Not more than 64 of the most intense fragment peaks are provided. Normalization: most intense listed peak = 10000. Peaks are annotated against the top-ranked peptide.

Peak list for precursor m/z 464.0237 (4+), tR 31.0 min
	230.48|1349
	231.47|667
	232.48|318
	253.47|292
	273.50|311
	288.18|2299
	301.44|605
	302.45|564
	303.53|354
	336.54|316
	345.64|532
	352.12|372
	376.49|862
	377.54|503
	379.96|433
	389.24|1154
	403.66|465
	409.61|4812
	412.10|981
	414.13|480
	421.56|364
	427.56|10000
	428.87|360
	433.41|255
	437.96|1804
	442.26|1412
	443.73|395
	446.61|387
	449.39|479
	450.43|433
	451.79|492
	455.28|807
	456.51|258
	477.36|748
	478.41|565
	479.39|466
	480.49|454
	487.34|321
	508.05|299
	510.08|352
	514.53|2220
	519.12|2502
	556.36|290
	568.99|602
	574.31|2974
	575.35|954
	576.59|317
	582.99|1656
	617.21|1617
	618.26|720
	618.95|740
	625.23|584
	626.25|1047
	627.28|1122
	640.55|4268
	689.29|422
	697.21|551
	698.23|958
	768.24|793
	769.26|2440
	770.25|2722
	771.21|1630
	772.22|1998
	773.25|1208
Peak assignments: 376.49 y1; 477.36 y2; 574.31 y3; 519.12 y7++; 409.61 b3++; 514.53 b5++; 582.99 b6++; 389.24 b6+++; 640.55 b7++; 427.56 b7+++; 575.35 y3 isotope
Call: [TMT6plex]-K[TMT6plex]DDPLHDPTK[TMT6plex] 0.99
Formula: C74[13C]12H140N17[15N]3O24; Precursor error: -0.3 ppm; Intensity explained: 44%; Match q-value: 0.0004; Organism: Mus musculus; Observed mass: 1852.066 Da

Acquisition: The sample under study is from Mus musculus. Protein cleavage by trypsin. Fragmentation by CID. The fragment scans are low resolution (about ±0.5 m/z).